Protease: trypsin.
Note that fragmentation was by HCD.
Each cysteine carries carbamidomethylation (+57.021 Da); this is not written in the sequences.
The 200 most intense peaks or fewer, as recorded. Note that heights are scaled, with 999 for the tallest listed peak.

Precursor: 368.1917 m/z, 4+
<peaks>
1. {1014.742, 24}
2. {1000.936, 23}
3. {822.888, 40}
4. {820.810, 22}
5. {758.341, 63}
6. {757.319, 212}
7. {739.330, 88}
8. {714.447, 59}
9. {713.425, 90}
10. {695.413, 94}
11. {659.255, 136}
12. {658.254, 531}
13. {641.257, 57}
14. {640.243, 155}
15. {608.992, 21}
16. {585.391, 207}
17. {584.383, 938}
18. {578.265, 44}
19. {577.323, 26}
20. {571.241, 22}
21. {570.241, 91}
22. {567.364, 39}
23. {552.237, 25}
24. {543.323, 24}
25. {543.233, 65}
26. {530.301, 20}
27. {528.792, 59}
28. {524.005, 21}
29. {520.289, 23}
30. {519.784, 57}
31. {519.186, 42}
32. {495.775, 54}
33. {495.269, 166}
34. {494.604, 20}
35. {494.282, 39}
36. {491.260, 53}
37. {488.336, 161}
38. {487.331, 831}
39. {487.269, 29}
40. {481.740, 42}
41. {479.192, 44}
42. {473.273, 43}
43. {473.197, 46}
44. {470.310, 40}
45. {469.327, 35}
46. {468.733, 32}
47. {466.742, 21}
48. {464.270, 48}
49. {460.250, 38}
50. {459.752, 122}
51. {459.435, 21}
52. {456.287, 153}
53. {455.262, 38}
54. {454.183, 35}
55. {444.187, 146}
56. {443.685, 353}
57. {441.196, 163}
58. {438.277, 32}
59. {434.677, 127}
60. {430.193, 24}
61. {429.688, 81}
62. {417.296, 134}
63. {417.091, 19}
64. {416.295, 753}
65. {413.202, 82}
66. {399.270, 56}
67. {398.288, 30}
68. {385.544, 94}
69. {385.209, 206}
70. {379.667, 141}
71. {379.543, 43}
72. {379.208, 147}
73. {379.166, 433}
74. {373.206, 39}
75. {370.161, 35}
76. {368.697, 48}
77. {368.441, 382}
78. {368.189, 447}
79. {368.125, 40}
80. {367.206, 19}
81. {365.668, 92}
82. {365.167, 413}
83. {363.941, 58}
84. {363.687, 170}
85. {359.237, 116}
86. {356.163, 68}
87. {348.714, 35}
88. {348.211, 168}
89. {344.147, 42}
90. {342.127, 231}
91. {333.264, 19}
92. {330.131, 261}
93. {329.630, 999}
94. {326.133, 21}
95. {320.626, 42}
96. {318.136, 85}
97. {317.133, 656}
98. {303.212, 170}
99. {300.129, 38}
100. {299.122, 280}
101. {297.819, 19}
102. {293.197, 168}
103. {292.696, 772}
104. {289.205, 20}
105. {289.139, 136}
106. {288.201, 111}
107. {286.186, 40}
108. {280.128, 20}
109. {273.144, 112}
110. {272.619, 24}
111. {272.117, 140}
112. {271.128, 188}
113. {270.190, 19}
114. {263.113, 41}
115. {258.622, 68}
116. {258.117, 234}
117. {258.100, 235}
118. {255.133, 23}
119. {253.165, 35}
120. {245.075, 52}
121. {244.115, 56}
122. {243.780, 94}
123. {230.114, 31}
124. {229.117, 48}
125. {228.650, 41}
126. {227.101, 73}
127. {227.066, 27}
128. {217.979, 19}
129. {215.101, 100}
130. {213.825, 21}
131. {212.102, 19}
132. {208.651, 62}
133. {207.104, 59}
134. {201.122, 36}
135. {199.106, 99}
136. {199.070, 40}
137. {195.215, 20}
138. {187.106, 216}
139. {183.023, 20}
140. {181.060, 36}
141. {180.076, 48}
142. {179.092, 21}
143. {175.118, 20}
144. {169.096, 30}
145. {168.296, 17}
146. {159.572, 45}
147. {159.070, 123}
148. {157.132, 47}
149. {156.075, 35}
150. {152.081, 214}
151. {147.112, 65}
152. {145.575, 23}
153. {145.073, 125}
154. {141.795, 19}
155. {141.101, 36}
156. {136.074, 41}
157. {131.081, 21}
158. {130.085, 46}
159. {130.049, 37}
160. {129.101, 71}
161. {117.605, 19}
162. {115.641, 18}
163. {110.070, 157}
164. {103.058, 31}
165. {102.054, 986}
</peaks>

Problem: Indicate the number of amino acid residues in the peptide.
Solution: It contains 12 residues.

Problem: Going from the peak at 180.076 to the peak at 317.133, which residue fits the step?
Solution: The gap equals 137.057 and corresponds to histidine (H), which has a residue mass of 137.059.

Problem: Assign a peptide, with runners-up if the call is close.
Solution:
  (+42.01)-HHPEDVEPALRK - 99%

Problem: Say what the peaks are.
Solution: immonium E at 102.054, immonium E M+1 at 103.058, immonium H at 110.070, y1-H2O at 129.101, y1-NH3 at 130.085, internal-PA-CO at 141.101, y1 at 147.112, a1 at 152.081, b2(2+) at 159.070, b2(2+) M+1 at 159.572, internal-PA at 169.096, b1 at 180.076, internal-DV-CO at 187.106, internal-PE-CO at 199.106, internal-VE-CO at 201.122, y3(2+) at 208.651, internal-DV at 215.101, internal-ED-H2O at 227.066, internal-PE at 227.101, internal-VE at 229.117, internal-ED at 245.075, b4-H2O(2+) at 263.113, internal-LR at 270.190, b4(2+) at 272.117, b4(2+) M+1 at 272.619, y2-NH3 at 286.186, a2 at 289.139, y5(2+) at 292.696, y5(2+) M+1 at 293.197, b2-H2O at 299.122, b2-H2O M+1 at 300.129, y2 at 303.212, b2 at 317.133, b2 M+1 at 318.136, b5-H2O(2+) at 320.626, b5(2+) at 329.630, b5(2+) M+1 at 330.131, internal-PED at 342.127, y6-H2O(2+) at 348.211, y6-H2O(2+) M+1 at 348.714, precursor-H2O(4+) at 363.687, precursor-H2O(4+) M+1 at 363.941, precursor(4+) at 368.189, precursor(4+) M+1 at 368.441, b6-H2O(2+) at 370.161, b6(2+) at 379.166, b6(2+) M+1 at 379.667, y10(3+) at 385.209, y10(3+) M+1 at 385.544, y3-H2O at 398.288, y3-NH3 at 399.270, y3 at 416.295, y3 M+1 at 417.296, b7-H2O(2+) at 434.677, internal-PALR at 438.277, internal-PEDV at 441.196, b7(2+) at 443.685, b7(2+) M+1 at 444.187, y8-H2O(2+) at 455.262, y4-NH3 at 470.310, y4 at 487.331, y4 M+1 at 488.336, y9-H2O(2+) at 519.784, y9-H2O(2+) M+1 at 520.289, y5-NH3 at 567.364, internal-PEDVE at 570.241, internal-PEDVE M+1 at 571.241, y5 at 584.383, y5 M+1 at 585.391, b5-H2O at 640.243, b5 at 658.254, b5 M+1 at 659.255, y6-H2O at 695.413, y6 at 713.425, b6 at 757.319

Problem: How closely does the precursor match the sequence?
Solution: From the calculated m/z, 368.1928, an error of -3.1 ppm follows.

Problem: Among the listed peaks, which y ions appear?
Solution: y1, y2, y3, y4, y5, y6 and y10.

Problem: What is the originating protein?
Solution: Aldo-keto reductase family 1 member A1 (AKR1A1, P14550), residues 86 to 97.

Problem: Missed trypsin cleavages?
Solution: Number missed: 1, directly after R11.